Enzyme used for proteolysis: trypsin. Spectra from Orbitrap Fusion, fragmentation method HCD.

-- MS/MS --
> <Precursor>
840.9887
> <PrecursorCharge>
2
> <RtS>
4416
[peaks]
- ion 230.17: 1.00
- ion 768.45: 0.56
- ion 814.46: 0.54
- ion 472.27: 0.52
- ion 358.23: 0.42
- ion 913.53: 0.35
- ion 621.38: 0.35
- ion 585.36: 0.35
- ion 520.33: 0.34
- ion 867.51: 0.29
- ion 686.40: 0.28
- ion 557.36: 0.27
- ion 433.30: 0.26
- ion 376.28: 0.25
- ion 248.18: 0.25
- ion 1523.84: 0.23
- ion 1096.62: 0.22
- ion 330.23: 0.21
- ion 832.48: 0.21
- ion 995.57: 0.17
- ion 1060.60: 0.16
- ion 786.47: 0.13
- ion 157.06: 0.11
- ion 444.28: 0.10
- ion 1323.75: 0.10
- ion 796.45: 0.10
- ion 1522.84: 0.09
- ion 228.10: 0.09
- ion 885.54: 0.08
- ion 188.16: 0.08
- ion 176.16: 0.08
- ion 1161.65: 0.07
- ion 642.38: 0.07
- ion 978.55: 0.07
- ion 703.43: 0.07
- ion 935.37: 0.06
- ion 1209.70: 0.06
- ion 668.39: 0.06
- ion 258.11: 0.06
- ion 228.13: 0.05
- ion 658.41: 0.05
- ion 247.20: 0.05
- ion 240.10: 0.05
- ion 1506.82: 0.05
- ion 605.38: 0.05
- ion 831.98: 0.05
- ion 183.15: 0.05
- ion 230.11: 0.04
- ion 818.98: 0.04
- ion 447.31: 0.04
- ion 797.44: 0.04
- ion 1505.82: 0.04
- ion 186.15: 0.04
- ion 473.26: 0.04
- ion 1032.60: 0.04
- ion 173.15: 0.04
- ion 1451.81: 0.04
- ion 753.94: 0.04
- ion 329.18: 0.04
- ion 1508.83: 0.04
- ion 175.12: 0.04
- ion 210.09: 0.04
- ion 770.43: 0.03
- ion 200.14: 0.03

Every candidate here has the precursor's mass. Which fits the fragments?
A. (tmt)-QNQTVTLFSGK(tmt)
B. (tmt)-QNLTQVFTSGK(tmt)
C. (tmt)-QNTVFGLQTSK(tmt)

B ((tmt)-QNLTQVFTSGK(tmt)).

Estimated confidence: 99%
Fragment annotation:
- cleaved tag, 230.17
- y5, 768.45
- b5, 814.46
- b2, 472.27
- b1, 358.23
- b6, 913.53
- y4, 621.38
- b3, 585.36
- y3, 520.33
- y6, 867.51
- b4, 686.40
- a3, 557.36
- y2, 433.30
- y1, 376.28
- y8, 1096.62
- a1, 330.23
- p-NH3++, 832.48
- y7, 995.57
- b7, 1060.60
- a5, 786.47
- a2, 444.28
- y10, 1323.75
- b5-H2O, 796.45
- a6, 885.54
- b8, 1161.65
- y7-NH3, 978.55
- y9, 1209.70
- b4-H2O, 668.39
- internal NL, 228.13
- a4, 658.41
- p-H2O++, 831.98
- internal TQ, 230.11
- b5-NH3, 797.44
- a7, 1032.60
- internal NLT, 329.18
- internal NL-CO, 200.14